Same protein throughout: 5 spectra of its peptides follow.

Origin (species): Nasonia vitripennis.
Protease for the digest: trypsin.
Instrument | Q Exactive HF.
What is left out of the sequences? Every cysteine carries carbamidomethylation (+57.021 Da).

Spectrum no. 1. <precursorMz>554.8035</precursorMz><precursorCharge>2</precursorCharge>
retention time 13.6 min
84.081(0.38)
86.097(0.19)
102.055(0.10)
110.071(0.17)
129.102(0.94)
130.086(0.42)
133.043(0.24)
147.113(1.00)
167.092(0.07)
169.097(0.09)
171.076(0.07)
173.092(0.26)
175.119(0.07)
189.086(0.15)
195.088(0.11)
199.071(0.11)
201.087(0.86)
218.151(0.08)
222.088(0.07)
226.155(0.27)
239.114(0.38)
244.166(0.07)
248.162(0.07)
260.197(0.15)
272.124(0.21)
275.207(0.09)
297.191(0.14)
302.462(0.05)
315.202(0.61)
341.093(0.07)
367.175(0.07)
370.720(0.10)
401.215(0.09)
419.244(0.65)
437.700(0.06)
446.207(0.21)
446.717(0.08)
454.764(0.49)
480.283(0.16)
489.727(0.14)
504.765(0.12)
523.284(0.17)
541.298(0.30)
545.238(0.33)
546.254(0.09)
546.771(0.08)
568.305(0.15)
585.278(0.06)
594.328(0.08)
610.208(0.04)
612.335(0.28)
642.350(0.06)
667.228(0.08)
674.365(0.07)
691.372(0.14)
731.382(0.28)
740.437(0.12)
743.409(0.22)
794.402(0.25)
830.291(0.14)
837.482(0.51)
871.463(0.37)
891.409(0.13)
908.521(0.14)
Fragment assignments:
- 147.113: y1 +K
- 218.151: y2 +A
- 315.202: y3 +P
- 541.298: y5 +PE
- 612.335: y6 +A
- 740.437: y7 +K
- 370.720: y7++
- 837.482: y8 +P
- 419.244: y8++
- 908.521: y9 +A
- 454.764: y9++
- 201.087: b2 +AE
- 272.124: b3 +A
- 568.305: b6 +PKA
- 794.402: b8 +PE
- 129.102: y1-H2O
- 130.086: y1-NH3
- 297.191: y3-H2O
- 523.284: y5-H2O
- 594.328: y6-H2O
- 173.092: a2
- 169.097: AP internal
- 226.155: PK internal
- 84.081: imm(K-NH3)
- 102.055: imm(E)
Proposed peptide: AEAPKAPEPAK (confident)
Probable second peptide in the scan: THQTQLPER (2+, m/z 555.29): y1 175.119, b2 239.114, b3 367.175, y3 401.215, y6 743.409, y7 871.463

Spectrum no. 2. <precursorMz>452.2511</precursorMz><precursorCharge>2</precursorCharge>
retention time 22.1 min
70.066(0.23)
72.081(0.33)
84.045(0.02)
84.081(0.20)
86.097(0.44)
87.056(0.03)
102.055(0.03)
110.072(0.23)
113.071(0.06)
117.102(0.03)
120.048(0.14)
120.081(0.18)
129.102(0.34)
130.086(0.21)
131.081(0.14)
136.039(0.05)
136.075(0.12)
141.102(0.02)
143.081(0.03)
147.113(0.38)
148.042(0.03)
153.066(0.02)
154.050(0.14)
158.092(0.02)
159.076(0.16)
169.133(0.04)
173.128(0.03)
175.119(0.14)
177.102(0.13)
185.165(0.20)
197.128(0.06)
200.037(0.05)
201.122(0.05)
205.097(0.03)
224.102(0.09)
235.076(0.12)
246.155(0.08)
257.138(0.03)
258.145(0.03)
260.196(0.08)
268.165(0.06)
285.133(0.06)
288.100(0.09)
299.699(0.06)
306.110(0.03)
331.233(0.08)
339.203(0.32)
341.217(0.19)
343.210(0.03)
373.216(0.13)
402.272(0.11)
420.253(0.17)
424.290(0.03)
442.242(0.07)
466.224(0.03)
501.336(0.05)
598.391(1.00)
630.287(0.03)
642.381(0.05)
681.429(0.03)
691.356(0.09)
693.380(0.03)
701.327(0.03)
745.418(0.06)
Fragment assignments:
- 147.113: y1 +K
- 260.196: y2 +I
- 331.233: y3 +A
- 402.272: y4 +A
- 501.336: y5 +V
- 598.391: y6 +P
- 299.699: y6++
- 745.418: y7 +M(ox)
- 373.216: y7++
- 159.076: b2 +AS
- 306.110: b3 +M(ox)
- 129.102: y1-H2O
- 130.086: y1-NH3
- 681.429: y7-CH4SO
- 341.217: y7-CH4SO++
- 288.100: b3-H2O
- 131.081: a2
- 420.253: parent-CH4SO++
- 143.081: AA internal
- 169.133: PV-CO internal
- 197.128: PV internal
- 235.076: SM(ox) internal
- 268.165: PVA internal
- 339.203: PVAA internal
- 70.066: imm(P)
- 72.081: imm(V)
- 84.081: imm(K-NH3)
- 86.097: imm(L/I)
Proposed peptide: ASM(ox)PVAAIK (confident)

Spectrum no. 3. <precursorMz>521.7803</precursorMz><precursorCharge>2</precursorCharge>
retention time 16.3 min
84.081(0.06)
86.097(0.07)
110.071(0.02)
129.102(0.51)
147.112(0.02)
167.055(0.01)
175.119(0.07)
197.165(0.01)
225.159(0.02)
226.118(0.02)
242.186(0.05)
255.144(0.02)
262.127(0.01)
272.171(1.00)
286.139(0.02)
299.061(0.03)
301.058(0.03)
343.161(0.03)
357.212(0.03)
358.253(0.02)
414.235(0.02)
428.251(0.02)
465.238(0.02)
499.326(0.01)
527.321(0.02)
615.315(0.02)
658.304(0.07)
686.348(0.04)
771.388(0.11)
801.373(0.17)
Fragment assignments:
- 175.119: y1 +R
- 272.171: y2 +P
- 615.315: y5 +VED
- 686.348: y6 +A
- 801.373: y7 +D
- 465.238: y8++ +K
- 242.186: b2 +IK
- 357.212: b3 +D
- 428.251: b4 +A
- 527.321: b5 +V
- 771.388: b7 +ED
- 255.144: y2-NH3
- 225.159: b2-NH3
- 499.326: a5
- 286.139: DAV internal
- 414.235: KDAV internal
- 84.081: imm(K-NH3)
- 86.097: imm(L/I)
Proposed peptide: IKDAVEDPR (confident)

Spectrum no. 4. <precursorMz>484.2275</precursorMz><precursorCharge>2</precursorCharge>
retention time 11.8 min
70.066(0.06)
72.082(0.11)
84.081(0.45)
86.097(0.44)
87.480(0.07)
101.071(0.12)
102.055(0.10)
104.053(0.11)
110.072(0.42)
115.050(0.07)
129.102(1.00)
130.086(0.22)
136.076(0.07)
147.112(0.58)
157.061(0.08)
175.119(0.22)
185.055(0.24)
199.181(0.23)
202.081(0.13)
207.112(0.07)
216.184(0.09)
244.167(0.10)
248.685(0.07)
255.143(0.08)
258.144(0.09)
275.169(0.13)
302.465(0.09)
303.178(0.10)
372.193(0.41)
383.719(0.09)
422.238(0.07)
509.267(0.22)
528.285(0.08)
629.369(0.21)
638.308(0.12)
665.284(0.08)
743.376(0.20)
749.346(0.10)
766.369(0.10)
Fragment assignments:
- 147.112: y1 +K
- 275.169: y2 +Q
- 422.238: y3 +F
- 509.267: y4 +S
- 638.308: y5 +E
- 766.369: y6 +Q
- 202.081: b2 +SN
- 129.102: y1-H2O
- 130.086: y1-NH3
- 258.144: y2-NH3
- 749.346: y6-NH3
- 185.055: b2-NH3
- 84.081: imm(K-NH3)
- 101.071: imm(Q)
- 102.055: imm(E)
Proposed peptide: SNQESFQK (confident)

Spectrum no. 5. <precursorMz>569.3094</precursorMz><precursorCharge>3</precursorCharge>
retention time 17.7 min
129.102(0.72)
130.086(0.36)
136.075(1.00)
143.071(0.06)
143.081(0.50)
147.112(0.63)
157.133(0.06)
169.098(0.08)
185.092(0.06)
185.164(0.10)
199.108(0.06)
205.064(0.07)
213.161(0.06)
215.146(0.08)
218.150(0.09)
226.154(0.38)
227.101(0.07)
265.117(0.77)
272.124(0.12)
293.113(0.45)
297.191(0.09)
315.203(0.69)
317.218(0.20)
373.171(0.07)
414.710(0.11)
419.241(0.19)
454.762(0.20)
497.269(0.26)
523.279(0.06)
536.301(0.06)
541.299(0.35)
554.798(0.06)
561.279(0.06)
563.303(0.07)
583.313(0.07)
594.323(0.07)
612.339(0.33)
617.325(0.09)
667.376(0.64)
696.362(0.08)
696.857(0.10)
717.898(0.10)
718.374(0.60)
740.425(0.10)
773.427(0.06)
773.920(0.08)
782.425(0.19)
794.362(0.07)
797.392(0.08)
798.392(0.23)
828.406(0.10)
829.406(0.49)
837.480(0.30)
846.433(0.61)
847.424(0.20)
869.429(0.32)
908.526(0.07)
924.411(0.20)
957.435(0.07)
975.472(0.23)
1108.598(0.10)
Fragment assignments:
- 147.112: y1 +K
- 218.150: y2 +A
- 315.203: y3 +P
- 541.299: y5 +PE
- 612.339: y6 +A
- 740.425: y7 +K
- 837.480: y8 +P
- 419.241: y8++
- 908.526: y9 +A
- 454.762: y9++
- 1108.598: y11 +AE
- 554.798: y11++
- 667.376: y13++ +PK
- 717.898: y14++ +T
- 782.425: y15++ +E
- 143.081: b2 +AA
- 272.124: b3 +E
- 373.171: b4 +T
- 798.392: b8
- 869.429: b9 +A
- 583.313: b12++ +PKA
- 696.362: b14++ +PE
- 129.102: y1-H2O
- 130.086: y1-NH3
- 297.191: y3-H2O
- 523.279: y5-H2O
- 594.323: y6-H2O
- 773.427: y15-H2O++
- 563.303: parent-H2O+++
- 169.098: AP internal
- 199.108: TP internal
- 226.154: PK internal
- 227.101: PE internal
- 497.269: PKAEA internal
- 696.857: b14++ 13C
Proposed peptide: AAETPKAEAPKAPEPAK (confident)
Probable second peptide in the scan: YEQTNGEGLK (2+, m/z 569.77): b2 293.113, y3 317.218, y6 617.325, y7 718.374, y8 846.433, y9 975.472

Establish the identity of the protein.
Dihydrolipoyllysine-residue succinyltransferase component of 2-oxoglutarate dehydrogenase complex, mitochondrial (100120735, A0A7M7G6E5).

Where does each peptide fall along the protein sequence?
AAETPKAEAPKAPEPAK (164-180), AEAPKAPEPAK (170-180), ASMPVAAIK (219-227), SNQESFQK (297-304), IKDAVEDPR (469-477).

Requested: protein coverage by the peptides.
They cover 43 of 483 residues (9%).